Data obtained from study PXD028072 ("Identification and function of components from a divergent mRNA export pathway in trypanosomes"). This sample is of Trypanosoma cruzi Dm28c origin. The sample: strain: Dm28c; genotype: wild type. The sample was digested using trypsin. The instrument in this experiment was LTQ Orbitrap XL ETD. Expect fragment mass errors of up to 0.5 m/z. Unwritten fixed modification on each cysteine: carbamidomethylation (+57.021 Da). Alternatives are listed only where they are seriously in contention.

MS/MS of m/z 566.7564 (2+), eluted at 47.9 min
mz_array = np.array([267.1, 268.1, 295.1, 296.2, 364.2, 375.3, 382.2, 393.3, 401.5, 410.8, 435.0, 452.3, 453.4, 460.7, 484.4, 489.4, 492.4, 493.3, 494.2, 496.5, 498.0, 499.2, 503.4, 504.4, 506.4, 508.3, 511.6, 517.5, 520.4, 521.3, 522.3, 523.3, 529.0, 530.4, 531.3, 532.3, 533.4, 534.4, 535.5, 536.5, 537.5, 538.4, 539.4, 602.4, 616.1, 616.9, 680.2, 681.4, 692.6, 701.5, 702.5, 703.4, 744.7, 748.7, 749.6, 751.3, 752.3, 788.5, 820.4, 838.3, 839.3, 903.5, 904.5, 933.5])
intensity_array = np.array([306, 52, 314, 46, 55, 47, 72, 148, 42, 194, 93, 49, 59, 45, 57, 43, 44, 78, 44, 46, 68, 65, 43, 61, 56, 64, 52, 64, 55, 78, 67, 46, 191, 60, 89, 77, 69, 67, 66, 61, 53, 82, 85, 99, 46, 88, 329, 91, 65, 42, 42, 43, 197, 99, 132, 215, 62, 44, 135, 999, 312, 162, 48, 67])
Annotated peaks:
267.1,a2
295.1,b2
364.2,b3-H2O
382.2,b3
393.3,y3
410.8,y8-H2O^2+
508.3,y4
680.2,y6
681.4,y6 13C
751.3,y7
752.3,y7 13C
820.4,y8-H2O
838.3,y8
839.3,y8 13C
Top hit: FFSADGDFAR
Certainty: 99%
Could also be: nothing close
Chemical formula: C52H69N13O16 | Theoretical neutral mass: 1131.4985 Da | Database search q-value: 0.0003 | Protein match: V-type proton ATPase subunit (TCDM_08665, V5ARU6) | Taxon: Trypanosoma cruzi | Observed mass: 1131.498 Da | Residues the ladder does not order: D5-G6, F8-R10